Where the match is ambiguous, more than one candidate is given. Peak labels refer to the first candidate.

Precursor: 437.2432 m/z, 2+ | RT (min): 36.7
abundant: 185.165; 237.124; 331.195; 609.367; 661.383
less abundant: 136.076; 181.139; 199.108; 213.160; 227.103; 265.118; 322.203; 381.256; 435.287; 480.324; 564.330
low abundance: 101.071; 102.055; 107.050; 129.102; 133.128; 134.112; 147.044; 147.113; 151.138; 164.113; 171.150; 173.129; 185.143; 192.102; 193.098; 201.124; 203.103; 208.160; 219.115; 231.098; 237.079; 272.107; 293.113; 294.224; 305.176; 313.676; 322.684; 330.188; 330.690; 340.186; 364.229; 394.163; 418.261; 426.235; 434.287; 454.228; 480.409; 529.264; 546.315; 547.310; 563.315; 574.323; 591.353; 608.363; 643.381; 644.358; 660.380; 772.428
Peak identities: 181.14 is y1, 294.22 is y2, 381.26 is y3, 480.32 is y4, 609.37 is y5, 772.43 is y6, 265.12 is b2, 394.16 is b3, 164.11 is y1-17, 364.23 is y3-17, 591.35 is y5-18, 237.12 is a2, 102.06 is Imm-E, 136.08 is Imm-Y
Proposed peptides:
1. TYEVSLR[+6.0201] (99%)
Molecular formula: C32[13C]6H62N10O13
Precursor error: +2.2 ppm
Share of listed intensity explained: 39%
Cleavages seen: 6 of 6
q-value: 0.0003
Protein match: DNA damage-binding protein 1 (DDB1, Q16531)
Location: 192-198
Organism: Homo sapiens
Precursor neutral mass: 872.472 Da
Stretches of unproven order: none

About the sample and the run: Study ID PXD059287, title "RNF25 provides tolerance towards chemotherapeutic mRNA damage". Origin (species): Homo sapiens. Sample conditions: strain: HAP1; material: cells; dose: 5 µM; time: 4 hours; extract: diGly (ubiquitin remnant) peptide enrichment. Proteins were digested with trypsin. Fragmentation was carried out by HCD, with Q Exactive Plus as the instrument.